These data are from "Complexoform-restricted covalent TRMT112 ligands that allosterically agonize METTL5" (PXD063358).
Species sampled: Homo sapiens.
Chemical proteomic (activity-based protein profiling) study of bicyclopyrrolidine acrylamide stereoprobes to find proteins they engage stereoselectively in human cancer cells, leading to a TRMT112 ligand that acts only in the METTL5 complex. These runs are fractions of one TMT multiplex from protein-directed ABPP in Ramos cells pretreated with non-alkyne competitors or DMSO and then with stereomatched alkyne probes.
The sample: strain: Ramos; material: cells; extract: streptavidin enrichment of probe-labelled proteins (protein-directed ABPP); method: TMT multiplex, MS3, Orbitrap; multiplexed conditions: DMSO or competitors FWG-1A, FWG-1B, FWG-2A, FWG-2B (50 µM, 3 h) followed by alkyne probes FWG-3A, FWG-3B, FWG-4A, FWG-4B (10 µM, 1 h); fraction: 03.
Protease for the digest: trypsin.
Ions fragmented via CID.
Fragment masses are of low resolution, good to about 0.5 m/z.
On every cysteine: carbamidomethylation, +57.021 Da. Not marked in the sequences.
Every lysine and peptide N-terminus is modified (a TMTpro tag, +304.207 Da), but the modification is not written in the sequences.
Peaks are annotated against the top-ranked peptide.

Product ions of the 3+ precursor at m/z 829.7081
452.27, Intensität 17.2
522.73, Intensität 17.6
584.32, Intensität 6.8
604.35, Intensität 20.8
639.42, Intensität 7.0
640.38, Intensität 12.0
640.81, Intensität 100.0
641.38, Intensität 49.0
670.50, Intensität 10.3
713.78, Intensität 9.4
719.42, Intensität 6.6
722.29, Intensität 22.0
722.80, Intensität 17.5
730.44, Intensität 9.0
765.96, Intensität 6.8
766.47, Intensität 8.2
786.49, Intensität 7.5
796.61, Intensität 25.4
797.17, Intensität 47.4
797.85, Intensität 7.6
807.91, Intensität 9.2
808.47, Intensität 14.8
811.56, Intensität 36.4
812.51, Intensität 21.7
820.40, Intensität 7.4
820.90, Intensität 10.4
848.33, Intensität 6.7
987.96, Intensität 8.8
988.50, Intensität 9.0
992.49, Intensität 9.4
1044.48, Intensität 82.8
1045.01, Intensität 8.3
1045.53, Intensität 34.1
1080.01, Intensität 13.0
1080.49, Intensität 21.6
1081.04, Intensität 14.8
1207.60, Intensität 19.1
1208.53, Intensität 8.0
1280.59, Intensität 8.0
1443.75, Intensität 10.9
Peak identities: 640.81 [b_8^2]; 1044.48 [y_9]; 811.56 [b_11-18^2]; 722.29 [b_9^2]; 604.35 [y_5]; 1207.60 [y_10]; 522.73 [y_9^2]; 452.27 [b_1]; 1443.75 [b_9]; 1208.53 [y_10 M+1]; 1280.59 [b_8]; 820.40 [b_11^2]; 584.32 [b_7^2]; 848.33 [y_7]; 719.42 [y_6]
Match: M(ox)PCSEQNLYPVEDENGER
Posterior probability: 90%
Elemental formula: C96[13C]7H160N26[15N]2O39S2 | Precursor error: +0.4 ppm | Share of listed intensity explained: 49% | Cleavages seen: 7 of 17 | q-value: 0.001 | Protein: Poly(ADP-ribose) glycohydrolase (PARG, Q86W56) | Organism: Homo sapiens | Precursor neutral mass: 2486.102 Da | Order taken from the database: P2-N7, P10-V11, E14-R18